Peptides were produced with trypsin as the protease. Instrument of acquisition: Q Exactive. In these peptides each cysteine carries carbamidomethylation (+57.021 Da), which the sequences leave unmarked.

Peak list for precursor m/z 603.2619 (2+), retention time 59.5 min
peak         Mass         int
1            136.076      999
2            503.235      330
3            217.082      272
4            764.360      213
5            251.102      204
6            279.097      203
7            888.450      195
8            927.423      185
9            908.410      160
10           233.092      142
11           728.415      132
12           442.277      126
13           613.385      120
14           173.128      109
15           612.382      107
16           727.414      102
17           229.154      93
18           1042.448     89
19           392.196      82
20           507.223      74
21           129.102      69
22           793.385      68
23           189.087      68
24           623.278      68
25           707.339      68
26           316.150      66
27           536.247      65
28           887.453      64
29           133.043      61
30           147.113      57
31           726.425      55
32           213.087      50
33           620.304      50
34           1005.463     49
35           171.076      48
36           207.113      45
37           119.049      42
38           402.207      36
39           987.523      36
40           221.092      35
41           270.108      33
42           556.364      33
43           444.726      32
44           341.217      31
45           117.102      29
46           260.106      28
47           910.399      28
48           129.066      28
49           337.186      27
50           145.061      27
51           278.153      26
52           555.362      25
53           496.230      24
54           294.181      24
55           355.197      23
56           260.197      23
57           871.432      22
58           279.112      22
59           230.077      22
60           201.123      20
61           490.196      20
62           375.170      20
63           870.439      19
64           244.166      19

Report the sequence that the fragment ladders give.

The 2+ precursor at m/z 603.2619 corresponds to a neutral mass of 1204.509 Da.

y ladder, starting at 19.018 for water plus a proton, read from the C-terminus:
y1 147.113: +128.095 = K
y2 278.153: +131.040 = M
y3 392.196: +114.043 = N
y4 507.223: +115.027 = D
y5 620.304: +113.081 = L/I
y6 707.339: +87.035 = S
y7 764.360: +57.021 = G
y8 927.423: +163.063 = Y
y9 1042.448: +115.025 = D
Beyond the last y ion, up to the whole peptide (MH+): 163.07 = Y

The sequence assigned to this spectrum is YDYGSLDNMK, and its computed mass is 1204.507 Da. Caveat: nothing in these steps tells L from I.

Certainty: 0.99
Explained peaks:
ion	m/z
y1-H2O	129.102
imm(Y)	136.076
int(GS)	145.061
y1	147.113
int(SL-CO)	173.128
int(SL)	201.123
int(YG)	221.092
int(DN)	230.077
a2	251.102
y2	278.153
b2	279.097
int(SLD)	316.150
y3-NH3	375.170
y3	392.196
y4-NH3	490.196
y4	507.223
y5	620.304
y6	707.339
y7	764.360
y8-NH3	910.399
y8	927.423
y9	1042.448